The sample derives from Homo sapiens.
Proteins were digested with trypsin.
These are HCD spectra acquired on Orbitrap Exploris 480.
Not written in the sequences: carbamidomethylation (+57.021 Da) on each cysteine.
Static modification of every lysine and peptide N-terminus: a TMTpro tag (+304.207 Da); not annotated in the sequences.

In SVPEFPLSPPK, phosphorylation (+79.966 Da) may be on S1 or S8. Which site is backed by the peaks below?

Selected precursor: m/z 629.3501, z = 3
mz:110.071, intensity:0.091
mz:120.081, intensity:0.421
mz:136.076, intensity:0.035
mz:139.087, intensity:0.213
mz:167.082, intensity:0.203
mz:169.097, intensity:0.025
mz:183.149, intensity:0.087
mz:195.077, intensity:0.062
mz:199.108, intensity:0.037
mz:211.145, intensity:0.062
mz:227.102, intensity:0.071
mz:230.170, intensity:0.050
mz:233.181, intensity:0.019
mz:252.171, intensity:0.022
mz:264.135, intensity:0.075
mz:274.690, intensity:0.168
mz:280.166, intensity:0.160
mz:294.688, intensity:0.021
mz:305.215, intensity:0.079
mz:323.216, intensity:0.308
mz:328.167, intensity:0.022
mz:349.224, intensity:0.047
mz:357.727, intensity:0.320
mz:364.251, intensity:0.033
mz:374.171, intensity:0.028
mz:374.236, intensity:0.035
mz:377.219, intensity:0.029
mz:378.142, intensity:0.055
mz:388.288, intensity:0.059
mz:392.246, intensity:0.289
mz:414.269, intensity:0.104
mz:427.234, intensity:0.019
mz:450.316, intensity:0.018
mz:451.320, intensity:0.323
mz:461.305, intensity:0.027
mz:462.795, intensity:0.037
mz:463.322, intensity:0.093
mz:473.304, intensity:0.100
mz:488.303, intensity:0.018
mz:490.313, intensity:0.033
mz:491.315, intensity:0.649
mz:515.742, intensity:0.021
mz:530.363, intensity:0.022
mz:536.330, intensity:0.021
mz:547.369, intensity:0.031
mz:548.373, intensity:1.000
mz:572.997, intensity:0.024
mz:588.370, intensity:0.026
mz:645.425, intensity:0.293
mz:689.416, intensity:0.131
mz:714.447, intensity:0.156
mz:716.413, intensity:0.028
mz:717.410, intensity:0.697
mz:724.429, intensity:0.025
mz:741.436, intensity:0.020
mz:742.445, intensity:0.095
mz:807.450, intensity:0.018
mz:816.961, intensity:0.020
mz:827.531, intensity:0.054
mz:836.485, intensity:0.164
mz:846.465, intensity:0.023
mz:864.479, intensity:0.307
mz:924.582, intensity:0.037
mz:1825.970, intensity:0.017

The modification is located at S8, i.e. SVPEFPLS(+79.97)PPK. b(2) at 491.315, b(4) at 717.410 and b(5) at 864.479: consistent with S8, not with S1.

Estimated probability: 99%
What each peak is:
548.373 y(2)
717.410 b(4)
491.315 b(2)
120.081 Imm-F
451.320 y(1)
357.727 y(4)-H3PO4++
323.216 y(3)++
864.479 b(5)
645.425 y(3)
392.246 b(1)
274.690 y(2)++
836.485 a(5)
714.447 y(4)-H3PO4
689.416 a(4)
414.269 y(5)-H3PO4++
473.304 b(2)-H2O
463.322 a(2)
183.149 int PL-CO
305.215 tag ion
227.102 int PE
211.145 int PL
378.142 int PLS(+79.97)
827.531 y(5)-H3PO4
199.108 int PE-CO
924.582 y(6)-H3PO4
462.795 y(6)-H3PO4++
364.251 a(1)
374.171 int PEF
588.370 b(3)
846.465 b(5)-H2O
530.363 y(2)-H2O
536.330 y(7)-H3PO4++